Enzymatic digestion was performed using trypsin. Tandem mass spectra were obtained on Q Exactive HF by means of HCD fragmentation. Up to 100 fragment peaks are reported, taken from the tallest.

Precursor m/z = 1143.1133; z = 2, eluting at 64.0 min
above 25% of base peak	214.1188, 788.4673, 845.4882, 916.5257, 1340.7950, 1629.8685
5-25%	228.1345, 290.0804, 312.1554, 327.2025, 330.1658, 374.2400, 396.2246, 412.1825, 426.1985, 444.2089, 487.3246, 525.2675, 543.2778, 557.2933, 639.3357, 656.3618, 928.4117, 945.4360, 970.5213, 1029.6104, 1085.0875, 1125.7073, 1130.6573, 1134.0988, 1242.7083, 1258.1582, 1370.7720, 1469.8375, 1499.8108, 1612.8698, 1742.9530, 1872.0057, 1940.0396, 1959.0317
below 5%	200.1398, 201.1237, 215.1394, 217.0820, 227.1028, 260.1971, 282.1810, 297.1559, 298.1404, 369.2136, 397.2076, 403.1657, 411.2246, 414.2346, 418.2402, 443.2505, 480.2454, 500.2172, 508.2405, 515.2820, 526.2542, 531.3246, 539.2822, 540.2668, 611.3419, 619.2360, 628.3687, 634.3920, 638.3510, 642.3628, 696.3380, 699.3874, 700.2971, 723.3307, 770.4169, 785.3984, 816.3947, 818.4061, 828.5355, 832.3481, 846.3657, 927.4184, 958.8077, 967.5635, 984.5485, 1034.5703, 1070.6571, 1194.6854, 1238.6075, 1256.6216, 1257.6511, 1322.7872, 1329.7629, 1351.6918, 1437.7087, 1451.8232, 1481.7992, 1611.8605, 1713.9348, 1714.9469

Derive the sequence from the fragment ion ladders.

Precursor (2+) at m/z 1143.1133: neutral mass 2284.212 Da.

y ladder as read from the C-terminus, with water plus a proton (19.018) as the base:
y2 260.1971: +241.1793 = a gap that could be K + L/I
y3 374.2400: +114.0429 = N
y4 487.3246: +113.0846 = L/I
y5 634.3920: +147.0674 = F
y7 788.4673: +154.0753 = a gap that could be G + P
y8 845.4882: +57.0209 = G
y9 916.5257: +71.0375 = A
y10 1029.6104: +113.0847 = L/I
y11 1130.6573: +101.0469 = T
y13 1340.7950: +210.1377 = a gap that could be L/I + P
y14 1469.8375: +129.0425 = E
y15 1629.8685: +160.0310 = C(+57.02)
y16 1742.9530: +113.0845 = L/I
y17 1872.0057: +129.0527 = E
y18 1959.0317: +87.0260 = S
What is left from the last y ion to MH+: 326.19 = a gap, not read here

b ladder from the N-terminus, baseline proton = 1.007:
b2 214.1188: +213.1115 = a gap that could be G + R, or N + V
b3 327.2025: +113.0837 = L/I
b4 414.2346: +87.0321 = S
b5 543.2778: +129.0432 = E
b6 656.3618: +113.0840 = L/I
b7 816.3947: +160.0329 = C(+57.02)
b8 945.4360: +129.0413 = E
b? 1256.6216: +311.1856 = a gap, not read here

Result: {213.1115}LSELC(+57.02)E{210.1377}TLAG{154.0753}FLN{241.1793}, incomplete where a mass is shown. L stands for leucine or isoleucine, which have the same mass.

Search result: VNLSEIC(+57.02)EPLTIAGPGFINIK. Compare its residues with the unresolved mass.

213.1115 = VN (calculated 213.111)
210.1377 = PL (calculated 210.137)
154.0753 = PG (calculated 154.074)
241.1793 = IK (calculated 241.179)
Total: 2284.214 Da calculated, 2284.212 Da from the precursor.

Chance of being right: 0.99
Marked peaks: 260.20 is y2 | 374.24 is y3 | 487.32 is y4 | 634.39 is y5 | 788.47 is y7 | 845.49 is y8 | 916.53 is y9 | 1029.61 is y10 | 1130.66 is y11 | 1340.80 is y13 | 1469.84 is y14 | 1629.87 is y15 | 1742.95 is y16 | 1872.01 is y17 | 1959.03 is y18 | 214.12 is b2 | 327.20 is b3 | 414.23 is b4 | 543.28 is b5 | 656.36 is b6 | 816.39 is b7 | 945.44 is b8 | 1256.62 is b11 | 1322.79 is y13-18 | 1451.82 is y14-18 | 1611.86 is y15-18 | 396.22 is b4-18 | 397.21 is b4-17 | 525.27 is b5-18 | 526.25 is b5-17 | 638.35 is b6-18 | 639.34 is b6-17 | 927.42 is b8-18 | 928.41 is b8-17 | 1238.61 is b11-18 | 1351.69 is b12-18 | 515.28 is a5 | 628.37 is a6 | 200.14 is internal-NL-28 | 201.12 is internal-LS | 215.14 is internal-LT | 217.08 is internal-SE | 227.10 is internal-EP | 228.13 is internal-NL | 290.08 is internal-C(+57.02)E | 312.16 is internal-LSE-18 | 330.17 is internal-LSE | 403.17 is internal-EIC(+57.02) | 443.25 is internal-LSEI | 444.21 is internal-NLSE | 500.22 is internal-IC(+57.02)EP | 642.36 is internal-PGFINI